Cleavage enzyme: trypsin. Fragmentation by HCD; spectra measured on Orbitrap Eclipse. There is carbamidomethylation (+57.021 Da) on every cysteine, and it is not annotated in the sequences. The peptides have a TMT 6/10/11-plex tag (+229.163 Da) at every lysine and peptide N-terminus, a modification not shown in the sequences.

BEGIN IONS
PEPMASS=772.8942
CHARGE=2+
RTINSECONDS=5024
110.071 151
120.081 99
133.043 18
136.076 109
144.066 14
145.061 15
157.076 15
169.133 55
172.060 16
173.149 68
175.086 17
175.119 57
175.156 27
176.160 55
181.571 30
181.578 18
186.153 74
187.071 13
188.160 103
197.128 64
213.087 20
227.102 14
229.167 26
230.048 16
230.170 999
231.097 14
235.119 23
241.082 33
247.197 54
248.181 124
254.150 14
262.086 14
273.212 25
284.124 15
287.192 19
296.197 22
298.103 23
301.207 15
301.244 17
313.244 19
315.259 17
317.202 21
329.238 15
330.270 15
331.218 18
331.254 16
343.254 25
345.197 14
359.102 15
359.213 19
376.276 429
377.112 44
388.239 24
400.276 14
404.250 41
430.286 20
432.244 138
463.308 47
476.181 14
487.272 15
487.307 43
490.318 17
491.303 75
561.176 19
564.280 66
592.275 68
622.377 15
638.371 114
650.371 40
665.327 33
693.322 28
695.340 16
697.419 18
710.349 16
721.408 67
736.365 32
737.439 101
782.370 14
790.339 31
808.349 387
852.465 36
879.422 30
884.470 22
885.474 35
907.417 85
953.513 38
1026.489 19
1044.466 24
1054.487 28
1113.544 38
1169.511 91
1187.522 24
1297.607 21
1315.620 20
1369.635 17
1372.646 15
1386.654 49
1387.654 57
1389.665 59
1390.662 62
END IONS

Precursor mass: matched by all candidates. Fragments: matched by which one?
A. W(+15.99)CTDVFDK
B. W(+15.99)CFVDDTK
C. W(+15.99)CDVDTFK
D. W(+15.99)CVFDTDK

Select A (W(+15.99)CTDVFDK).

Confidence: 90%
Fragment ions:
tag ion	230.170
y1	376.276
b4	808.349
b1	432.244
y3	638.371
y4	737.439
imm F	120.081
b7	1169.511
b5	907.417
y2	491.303
b2	592.275
a2	564.280
int CTD	377.112
a1	404.250
y6	953.513
y7	1113.544
y5	852.465
a3	665.327
b4-H2O	790.339
a5	879.422
b3	693.322
b6	1054.487
a6	1026.489
imm C(cam)	133.043
int CTD-H2O	359.102
int CTDV	476.181